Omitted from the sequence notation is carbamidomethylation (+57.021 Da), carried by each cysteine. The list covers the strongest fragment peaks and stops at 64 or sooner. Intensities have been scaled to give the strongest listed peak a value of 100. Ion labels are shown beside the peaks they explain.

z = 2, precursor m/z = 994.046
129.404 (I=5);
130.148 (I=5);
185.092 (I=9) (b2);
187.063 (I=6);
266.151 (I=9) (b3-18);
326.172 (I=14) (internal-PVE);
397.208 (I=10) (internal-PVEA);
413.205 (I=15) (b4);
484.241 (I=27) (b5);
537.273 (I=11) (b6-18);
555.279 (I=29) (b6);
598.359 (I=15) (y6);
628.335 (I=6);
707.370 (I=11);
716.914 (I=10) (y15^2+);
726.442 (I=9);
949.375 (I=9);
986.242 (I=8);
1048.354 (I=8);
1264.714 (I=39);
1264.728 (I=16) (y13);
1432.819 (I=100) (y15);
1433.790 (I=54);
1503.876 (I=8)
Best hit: SPVEAAPAPVEAAAKPASPVK
Posterior probability: 90%
Modified residues: none; Formula: C89H147N23O28; Calculated mass: 1986.0786 Da; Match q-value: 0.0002; Measured neutral mass: 1986.077 Da

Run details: Species in the dataset: Spodoptera frugiperda and Trichoplusia ni. The sample: strain: High Five; material: cells; extract: tryptic peptides, high pH reversed-phase prefractionated; method: MaxQuant Andromeda peak list, HCD FTMS. The peptides come from proteins digested with trypsin. Multiply charged fragments may be listed at their singly charged m/z, since the data were charge-deconvoluted.